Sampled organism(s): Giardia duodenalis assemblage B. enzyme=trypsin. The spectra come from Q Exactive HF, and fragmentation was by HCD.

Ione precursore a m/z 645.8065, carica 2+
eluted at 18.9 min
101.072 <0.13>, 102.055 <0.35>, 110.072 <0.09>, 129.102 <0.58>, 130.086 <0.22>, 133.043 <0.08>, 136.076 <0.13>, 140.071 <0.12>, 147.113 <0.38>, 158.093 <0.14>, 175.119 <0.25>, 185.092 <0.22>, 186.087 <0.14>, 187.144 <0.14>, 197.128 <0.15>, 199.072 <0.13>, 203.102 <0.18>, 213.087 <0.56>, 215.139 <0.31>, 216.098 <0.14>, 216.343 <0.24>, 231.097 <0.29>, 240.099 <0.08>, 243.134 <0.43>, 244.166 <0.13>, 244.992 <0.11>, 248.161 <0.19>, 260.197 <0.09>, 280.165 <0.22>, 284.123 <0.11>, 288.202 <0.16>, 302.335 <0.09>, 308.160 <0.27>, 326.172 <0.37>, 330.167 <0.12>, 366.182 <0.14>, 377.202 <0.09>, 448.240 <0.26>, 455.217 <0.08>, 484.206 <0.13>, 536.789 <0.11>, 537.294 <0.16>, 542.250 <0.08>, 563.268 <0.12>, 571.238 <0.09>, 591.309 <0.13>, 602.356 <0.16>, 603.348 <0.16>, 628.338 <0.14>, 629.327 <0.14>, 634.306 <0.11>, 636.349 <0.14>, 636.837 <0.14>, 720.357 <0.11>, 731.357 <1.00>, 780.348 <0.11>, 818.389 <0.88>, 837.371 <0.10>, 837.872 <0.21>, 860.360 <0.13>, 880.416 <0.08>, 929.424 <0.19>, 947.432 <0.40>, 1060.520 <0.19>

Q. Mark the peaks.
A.
147.113  y1
248.161  y2
377.202  y3
448.240  y4
563.268  y5
634.306  y6
731.357  y7
366.182  y7++
818.389  y8
947.432  y9
1060.520  y10
231.097  b2
129.102  y1-H2O
130.086  y1-NH3
929.424  y9-H2O
213.087  b2-H2O
326.172  b3-H2O
455.217  b4-H2O
542.250  b5-H2O
102.055  a1
203.102  a2
185.092  int(SP)
187.144  int(TL-CO)
197.128  int(TL-H2O)
215.139  int(TL)
243.134  int(LE)
284.123  int(PAD)
330.167  int(LES)
484.206  int(PADAE)

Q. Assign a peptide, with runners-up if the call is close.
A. ETLESPADAETK - 0.99

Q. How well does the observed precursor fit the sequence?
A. Calculation gives m/z 645.8066, hence an error of -0.2 ppm.

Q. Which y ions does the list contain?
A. y1, y2, y3, y4, y5, y6, y7, y8, y9 and y10.

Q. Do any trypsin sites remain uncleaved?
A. Missed cleavages: none.